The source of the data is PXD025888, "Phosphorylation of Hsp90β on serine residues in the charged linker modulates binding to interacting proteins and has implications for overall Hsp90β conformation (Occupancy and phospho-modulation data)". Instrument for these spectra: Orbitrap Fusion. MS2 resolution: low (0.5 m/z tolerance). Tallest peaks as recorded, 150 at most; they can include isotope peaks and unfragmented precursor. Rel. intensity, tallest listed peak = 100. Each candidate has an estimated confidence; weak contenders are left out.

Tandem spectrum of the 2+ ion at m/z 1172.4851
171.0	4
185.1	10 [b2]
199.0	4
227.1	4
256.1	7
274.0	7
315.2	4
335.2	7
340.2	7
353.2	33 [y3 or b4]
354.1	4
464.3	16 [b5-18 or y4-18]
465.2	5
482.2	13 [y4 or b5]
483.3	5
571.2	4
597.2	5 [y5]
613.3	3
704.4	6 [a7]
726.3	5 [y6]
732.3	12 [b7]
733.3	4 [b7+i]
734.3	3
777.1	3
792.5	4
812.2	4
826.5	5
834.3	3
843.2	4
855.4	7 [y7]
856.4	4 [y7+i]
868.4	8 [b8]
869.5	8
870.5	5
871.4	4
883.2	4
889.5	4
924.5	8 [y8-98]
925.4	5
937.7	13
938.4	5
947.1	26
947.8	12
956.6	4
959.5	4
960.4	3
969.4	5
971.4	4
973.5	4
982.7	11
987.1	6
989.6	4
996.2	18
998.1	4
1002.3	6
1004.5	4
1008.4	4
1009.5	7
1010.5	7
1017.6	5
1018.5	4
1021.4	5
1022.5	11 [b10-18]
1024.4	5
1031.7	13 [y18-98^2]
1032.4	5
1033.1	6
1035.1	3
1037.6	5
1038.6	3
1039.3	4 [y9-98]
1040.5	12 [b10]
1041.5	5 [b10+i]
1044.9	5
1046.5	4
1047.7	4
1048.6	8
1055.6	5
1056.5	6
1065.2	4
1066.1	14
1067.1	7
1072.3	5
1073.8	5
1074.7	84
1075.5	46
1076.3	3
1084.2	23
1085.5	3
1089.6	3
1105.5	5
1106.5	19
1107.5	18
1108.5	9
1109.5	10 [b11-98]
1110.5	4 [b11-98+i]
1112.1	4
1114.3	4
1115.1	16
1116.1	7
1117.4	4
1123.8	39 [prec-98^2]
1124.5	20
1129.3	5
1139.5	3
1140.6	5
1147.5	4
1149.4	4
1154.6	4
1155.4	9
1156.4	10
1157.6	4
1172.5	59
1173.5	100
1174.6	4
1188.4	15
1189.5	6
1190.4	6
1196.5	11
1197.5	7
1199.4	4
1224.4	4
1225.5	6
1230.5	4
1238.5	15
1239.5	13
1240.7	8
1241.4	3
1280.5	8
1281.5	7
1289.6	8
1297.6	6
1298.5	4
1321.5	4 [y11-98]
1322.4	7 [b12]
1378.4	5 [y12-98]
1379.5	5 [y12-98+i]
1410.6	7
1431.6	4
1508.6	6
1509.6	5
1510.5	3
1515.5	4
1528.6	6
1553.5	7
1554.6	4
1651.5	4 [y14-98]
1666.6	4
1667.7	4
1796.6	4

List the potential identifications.
* IAAPELHK[Label:13C(6)15N(2)]GDS[Phospho]DS[Phospho]EEDEPTK[Label:13C(6)15N(2)] (secure)

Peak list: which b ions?
b2, b7, b8, b10 and b12.

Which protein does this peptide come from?
Proline-rich protein PRCC (PRCC, Q92733), residues 147 to 166.

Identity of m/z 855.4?
The peak at m/z 855.4 is y7: the last 7 residues (EEDEPTK), charge 1+.

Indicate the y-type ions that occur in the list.
y5, y6 and y7.